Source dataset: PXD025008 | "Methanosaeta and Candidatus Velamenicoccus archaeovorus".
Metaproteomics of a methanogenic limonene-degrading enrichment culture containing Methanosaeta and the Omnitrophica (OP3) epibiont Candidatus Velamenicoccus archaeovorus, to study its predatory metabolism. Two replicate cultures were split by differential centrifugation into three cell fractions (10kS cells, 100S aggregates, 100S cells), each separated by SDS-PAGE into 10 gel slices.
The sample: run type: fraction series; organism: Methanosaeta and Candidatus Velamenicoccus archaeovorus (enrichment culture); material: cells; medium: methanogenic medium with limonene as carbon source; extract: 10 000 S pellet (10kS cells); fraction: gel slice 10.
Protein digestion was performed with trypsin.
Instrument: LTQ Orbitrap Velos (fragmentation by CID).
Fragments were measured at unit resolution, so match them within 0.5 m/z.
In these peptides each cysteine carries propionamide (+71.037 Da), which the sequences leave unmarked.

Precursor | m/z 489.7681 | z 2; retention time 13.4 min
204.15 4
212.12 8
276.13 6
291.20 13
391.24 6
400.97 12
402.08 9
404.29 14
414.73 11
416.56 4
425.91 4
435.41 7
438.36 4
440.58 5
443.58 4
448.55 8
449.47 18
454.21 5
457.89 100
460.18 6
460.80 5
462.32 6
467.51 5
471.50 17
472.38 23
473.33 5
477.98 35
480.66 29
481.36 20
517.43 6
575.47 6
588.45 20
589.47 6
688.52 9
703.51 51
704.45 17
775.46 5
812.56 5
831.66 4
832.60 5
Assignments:
204.15	y2
291.20	y3
404.29	y4
517.43	y5
588.45	y6
703.51	y7
831.66	y8
276.13	b2
391.24	b3
462.32	b4
575.47	b5
688.52	b6
775.46	b7
832.60	b8
480.66	prec-H2O++
589.47	y6 M+1
704.45	y7 M+1
Best candidate: M[Oxidation]KDALLSGK
Est. probability: 99%
Chemical formula: C41H75N11O14S; Precursor mass error: +0.1 ppm; Share of listed intensity explained: 39%; Bonds covered: 8 of 8; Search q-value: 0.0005; Residues the ladder does not order: none